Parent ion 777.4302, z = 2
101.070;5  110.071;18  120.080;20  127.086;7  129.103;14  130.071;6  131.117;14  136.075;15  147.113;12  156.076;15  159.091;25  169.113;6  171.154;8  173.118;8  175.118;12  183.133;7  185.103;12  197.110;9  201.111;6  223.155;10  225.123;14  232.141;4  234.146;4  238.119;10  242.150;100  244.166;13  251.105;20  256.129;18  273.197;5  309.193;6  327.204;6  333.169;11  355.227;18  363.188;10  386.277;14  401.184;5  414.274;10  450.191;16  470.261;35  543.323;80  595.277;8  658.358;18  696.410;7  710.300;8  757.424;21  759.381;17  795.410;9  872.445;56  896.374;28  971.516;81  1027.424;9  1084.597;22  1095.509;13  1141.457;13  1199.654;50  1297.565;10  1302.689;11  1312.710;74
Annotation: Q immonium (101.070) | y1 (175.118) | b2-NH3 (225.123) | y2 (232.141) | b2 (242.150) | b4 (470.261) | y5 (543.323) | y6 (658.358) | y7 (757.424) | y8 (872.445) | y9 (971.516) | y10 (1084.597) | y12 (1312.710)
Possible identities:
1. IQIDIVDVDPITGR (prob. 99%)
Monoisotopic mass: 1552.8461 Da
Precursor error: -0.1 ppm
Explained intensity: 48%
Precursor neutral mass: 1552.846 Da
Stretches of unproven order: I1-Q2, I3-D4, P10-T12

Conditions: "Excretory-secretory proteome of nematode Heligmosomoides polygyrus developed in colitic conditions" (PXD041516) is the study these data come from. The sample was prepared from Heligmosomoides polygyrus bakeri. Experimental condition: material: excretory-secretory products; time: L4 stage (6 days post infection). Protease: trypsin. Acquisition instrument: LTQ Orbitrap Elite.